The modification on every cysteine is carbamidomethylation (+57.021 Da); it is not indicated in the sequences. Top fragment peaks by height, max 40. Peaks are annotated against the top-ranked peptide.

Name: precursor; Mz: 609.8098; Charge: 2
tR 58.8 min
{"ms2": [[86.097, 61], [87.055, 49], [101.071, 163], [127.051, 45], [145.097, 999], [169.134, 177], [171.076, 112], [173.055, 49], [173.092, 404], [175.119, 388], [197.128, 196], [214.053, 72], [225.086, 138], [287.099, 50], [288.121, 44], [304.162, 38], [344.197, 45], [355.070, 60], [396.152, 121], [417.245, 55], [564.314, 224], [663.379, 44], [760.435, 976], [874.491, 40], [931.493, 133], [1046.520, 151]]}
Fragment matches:
mz,ion
175.119,y(1)
304.162,y(2)
417.245,y(3)
564.314,y(4)
663.379,y(5)
760.435,y(6)
874.491,y(7)
931.493,y(8)
1046.520,y(9)
173.092,b(2)
288.121,b(3)
145.097,a(2)
169.134,int PV-CO
173.055,int DG
197.128,int PV
287.099,int DGN
344.197,int PVF
86.097,L/I immonium
87.055,N immonium
Ranked matches:
1) TADGNPVFLER, probability 99%
Mods: none
Formula: C53H83N15O18
Precursor mass error: +0.8 ppm

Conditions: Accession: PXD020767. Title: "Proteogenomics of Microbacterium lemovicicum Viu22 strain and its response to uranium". The sample was sourced from Microbacterium sp. LEw-1055. Sample conditions: strain: Viu22. Proteolysis: trypsin. MS used: Q Exactive HF.